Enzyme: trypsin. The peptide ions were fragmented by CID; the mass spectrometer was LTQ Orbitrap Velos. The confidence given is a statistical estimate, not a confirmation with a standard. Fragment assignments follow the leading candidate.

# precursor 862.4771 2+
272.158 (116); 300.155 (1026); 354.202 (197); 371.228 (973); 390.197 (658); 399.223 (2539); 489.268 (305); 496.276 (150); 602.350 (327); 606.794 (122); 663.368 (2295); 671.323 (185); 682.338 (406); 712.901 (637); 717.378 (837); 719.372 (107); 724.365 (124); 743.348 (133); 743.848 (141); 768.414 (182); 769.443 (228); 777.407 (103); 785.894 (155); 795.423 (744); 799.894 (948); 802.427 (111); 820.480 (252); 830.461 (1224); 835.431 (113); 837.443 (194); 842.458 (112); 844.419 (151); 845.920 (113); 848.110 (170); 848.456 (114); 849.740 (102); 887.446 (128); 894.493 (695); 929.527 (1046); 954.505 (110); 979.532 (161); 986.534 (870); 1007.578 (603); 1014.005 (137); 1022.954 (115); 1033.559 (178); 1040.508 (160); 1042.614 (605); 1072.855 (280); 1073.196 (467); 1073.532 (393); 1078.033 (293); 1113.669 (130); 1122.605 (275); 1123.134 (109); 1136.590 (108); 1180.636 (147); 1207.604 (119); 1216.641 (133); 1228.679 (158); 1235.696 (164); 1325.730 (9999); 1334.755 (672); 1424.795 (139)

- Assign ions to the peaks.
  272.158 a3 | 300.155 b3 | 371.228 a4 | 390.197 y3 | 399.223 b4 | 489.268 y4 | 496.276 b5 | 602.350 y5 | 663.368 y12++ | 682.338 b7 | 712.901 y13++ | 717.378 y6 | 769.443 y14++ | 777.407 b8-H2O | 795.423 b8 | 830.461 y7 | 894.493 b9 | 929.527 y8 | 1007.578 b10 | 1042.614 y9 | 1122.605 b11 | 1228.679 y11 | 1235.696 b12 | 1325.730 y12 | 1334.755 b13 | 1424.795 y13

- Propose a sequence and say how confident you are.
  #1 GELVPDALVIDLVNEK (0.99)

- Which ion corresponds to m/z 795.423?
  You are looking at b8 at m/z 795.423, which corresponds to the first 8 residues (GELVPDAL), charge 1+.

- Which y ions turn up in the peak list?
  y3, y4, y5, y6, y7, y8, y9, y11, y12, y13 and y14.

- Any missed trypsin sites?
  No missed cleavages.

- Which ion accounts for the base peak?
  m/z 1325.730 represents y12, namely the last 12 residues (PDALVIDLVNEK), charge 1+.